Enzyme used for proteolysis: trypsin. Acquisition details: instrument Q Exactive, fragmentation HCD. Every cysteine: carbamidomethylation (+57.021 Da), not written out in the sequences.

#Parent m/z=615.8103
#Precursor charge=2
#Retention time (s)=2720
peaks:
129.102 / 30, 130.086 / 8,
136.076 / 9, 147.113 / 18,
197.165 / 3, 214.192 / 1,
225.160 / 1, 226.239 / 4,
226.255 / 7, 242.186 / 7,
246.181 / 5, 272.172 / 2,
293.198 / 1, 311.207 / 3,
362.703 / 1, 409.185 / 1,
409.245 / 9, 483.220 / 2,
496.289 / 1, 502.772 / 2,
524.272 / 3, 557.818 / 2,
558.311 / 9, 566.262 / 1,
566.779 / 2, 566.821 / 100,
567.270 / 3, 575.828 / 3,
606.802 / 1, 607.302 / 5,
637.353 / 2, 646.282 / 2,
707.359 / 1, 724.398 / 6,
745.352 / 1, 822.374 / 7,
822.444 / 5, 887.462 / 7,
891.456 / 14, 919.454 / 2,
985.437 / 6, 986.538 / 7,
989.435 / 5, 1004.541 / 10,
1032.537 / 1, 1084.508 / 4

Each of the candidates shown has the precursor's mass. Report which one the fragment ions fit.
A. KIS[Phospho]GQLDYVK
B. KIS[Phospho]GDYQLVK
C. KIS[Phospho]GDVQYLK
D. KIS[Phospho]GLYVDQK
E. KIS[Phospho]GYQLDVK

Best fit: A
Per candidate, the matched b and y ions number 11 for A, 8 for B, 6 for C, 6 for D and 8 for E.

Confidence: 99%
Matched peaks: [(147.11, "y(1) +K"), (246.18, "y(2) +V"), (409.25, "y(3) +Y"), (524.27, "y(4) +D"), (637.35, "y(5) +L"), (989.44, "y(8) +S[Phospho]GQ"), (242.19, "b(2) +KI"), (409.19, "b(3) +S[Phospho]"), (822.37, "b(7)"), (985.44, "b(8) +Y"), (1084.51, "b(9) +V"), (129.10, "y(1)-H2O"), (130.09, "y(1)-NH3"), (891.46, "y(8)-H3PO4"), (1004.54, "y(9)-H3PO4"), (502.77, "y(9)-H3PO4^2"), (225.16, "b(2)-NH3"), (311.21, "b(3)-H3PO4"), (496.29, "b(5)-H3PO4"), (724.40, "b(7)-H3PO4"), (362.70, "b(7)-H3PO4^2"), (887.46, "b(8)-H3PO4"), (986.54, "b(9)-H3PO4"), (214.19, "a(2)"), (566.82, "prec-H3PO4^2"), (606.80, "prec-H2O^2"), (607.30, "prec-NH3^2"), (136.08, "imm Y")]